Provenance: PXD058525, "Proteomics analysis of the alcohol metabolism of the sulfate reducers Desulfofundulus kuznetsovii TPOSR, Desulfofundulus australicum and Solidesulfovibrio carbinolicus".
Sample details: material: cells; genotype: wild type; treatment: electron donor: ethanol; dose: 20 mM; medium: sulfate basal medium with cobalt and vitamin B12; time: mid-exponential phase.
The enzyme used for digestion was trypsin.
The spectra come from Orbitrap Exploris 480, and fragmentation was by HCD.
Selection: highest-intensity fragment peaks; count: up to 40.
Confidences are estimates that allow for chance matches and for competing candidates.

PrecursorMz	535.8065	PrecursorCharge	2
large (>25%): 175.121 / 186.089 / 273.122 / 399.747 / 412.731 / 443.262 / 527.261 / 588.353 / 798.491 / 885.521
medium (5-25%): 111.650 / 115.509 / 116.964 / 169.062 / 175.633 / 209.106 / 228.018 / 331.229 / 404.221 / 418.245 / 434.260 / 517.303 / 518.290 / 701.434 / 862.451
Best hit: GQSPLAVKDR (confidence 99%)
Modifications: none
Formula: C45H79N15O15
Calculated monoisotopic mass: 1069.5880 Da
Bonds covered: 6 of 9
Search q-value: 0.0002
Measured neutral mass: 1069.598 Da
Stretches of unproven order: G1-Q2, A6-V7, K8-D9
Peak labels:
169.062 → b2-NH3
175.121 → y1
186.089 → b2
273.122 → b3
399.747 → y7²⁺
418.245 → y3
434.260 → y8-H2O²⁺
443.262 → y8²⁺
588.353 → y5
701.434 → y6
798.491 → y7
885.521 → y8